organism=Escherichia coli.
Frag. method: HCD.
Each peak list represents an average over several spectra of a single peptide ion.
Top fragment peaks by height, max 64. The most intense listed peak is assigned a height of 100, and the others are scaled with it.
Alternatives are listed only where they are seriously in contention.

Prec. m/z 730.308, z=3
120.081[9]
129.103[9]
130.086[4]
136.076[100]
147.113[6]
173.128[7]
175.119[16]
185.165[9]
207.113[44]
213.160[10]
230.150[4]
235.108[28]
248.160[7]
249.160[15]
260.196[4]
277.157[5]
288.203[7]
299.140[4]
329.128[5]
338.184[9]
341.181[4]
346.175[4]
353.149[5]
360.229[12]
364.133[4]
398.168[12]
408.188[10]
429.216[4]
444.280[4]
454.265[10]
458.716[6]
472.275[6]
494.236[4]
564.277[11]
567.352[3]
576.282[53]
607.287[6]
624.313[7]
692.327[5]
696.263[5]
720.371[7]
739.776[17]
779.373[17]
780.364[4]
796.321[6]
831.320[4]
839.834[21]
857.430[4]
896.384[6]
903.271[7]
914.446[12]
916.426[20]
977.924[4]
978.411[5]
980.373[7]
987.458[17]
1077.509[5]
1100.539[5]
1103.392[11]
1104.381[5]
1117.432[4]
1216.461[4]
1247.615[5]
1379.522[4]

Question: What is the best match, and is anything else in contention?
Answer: AYYLSISC(+57.02)NHC(+57.02)EDPAC(+57.02)TK
P(correct): 0.99

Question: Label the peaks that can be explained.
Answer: imm Y at 136.076, y5+ at 576.282, a2+ at 207.113, b2+ at 235.108, y14++ at 839.834, y12++ at 739.776, internal YL-CO at 249.160, b3+ at 398.168, y3+ at 408.188, y1-H2O+ at 129.103, y2+ at 248.160, y8+ at 980.373, y15++ at 896.384, y13++ at 796.321, y1+ at 147.113, y11++ at 696.263, internal PAC(+57.02) at 329.128, internal YL at 277.157, y16++ isotope at 978.411, y9+ at 1117.432, y16++ at 977.924, y1-NH3+ at 130.086, y14-NH3++ at 831.320, y2-H2O+ at 230.150